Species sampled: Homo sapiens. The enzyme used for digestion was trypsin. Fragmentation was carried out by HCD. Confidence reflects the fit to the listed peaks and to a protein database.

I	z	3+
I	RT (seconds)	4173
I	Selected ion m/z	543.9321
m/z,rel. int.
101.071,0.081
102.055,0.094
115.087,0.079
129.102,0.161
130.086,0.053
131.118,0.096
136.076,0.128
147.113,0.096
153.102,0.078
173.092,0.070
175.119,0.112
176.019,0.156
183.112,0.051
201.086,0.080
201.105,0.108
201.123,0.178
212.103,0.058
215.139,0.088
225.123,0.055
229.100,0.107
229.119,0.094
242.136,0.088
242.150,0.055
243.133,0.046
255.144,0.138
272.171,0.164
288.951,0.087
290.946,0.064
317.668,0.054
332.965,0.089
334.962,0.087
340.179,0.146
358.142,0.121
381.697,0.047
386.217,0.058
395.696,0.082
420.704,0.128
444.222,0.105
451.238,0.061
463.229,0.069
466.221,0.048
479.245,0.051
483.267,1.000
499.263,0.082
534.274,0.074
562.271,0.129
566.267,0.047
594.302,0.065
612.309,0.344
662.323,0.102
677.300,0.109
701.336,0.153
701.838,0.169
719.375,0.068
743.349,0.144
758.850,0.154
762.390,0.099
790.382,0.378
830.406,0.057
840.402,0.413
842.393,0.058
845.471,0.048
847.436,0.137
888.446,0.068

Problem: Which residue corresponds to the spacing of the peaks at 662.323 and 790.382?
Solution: The difference is 128.059, which corresponds to glutamine (Q), residue mass 128.059.

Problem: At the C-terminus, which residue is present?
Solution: Arginine, R.

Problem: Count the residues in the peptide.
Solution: 13 residues.

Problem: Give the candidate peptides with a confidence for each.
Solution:
  LDNRYQPMEPNPR (prob. 99%)

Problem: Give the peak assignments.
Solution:
* 101.071 = Imm-Q
* 102.055 = Imm-E
* 136.076 = Imm-Y
* 175.119 = y1
* 201.105 = internal PM-28
* 201.123 = a2
* 212.103 = internal PN
* 229.100 = internal PM
* 229.119 = b2
* 242.136 = y4^2
* 255.144 = y2-17
* 272.171 = y2
* 358.142 = internal PME
* 386.217 = y3
* 395.696 = b6^2
* 420.704 = y7^2
* 444.222 = b7^2
* 483.267 = y4
* 499.263 = b4
* 562.271 = internal NRYQ
* 566.267 = y9^2
* 594.302 = y5-18
* 612.309 = y5
* 662.323 = b5
* 701.336 = y11^2
* 701.838 = y11^2 iso1
* 743.349 = y6
* 758.850 = y12^2
* 762.390 = a6
* 790.382 = b6
* 840.402 = y7

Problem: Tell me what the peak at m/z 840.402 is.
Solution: The signal at m/z 840.402 corresponds to y7, namely the last 7 residues (PMEPNPR), charge 1+.

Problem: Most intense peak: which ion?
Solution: Assignment for m/z 483.267: y4, i.e. the last 4 residues (PNPR), charge 1+.

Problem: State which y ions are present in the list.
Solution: y1, y2, y3, y4, y5, y6, y7, y9, y11 and y12.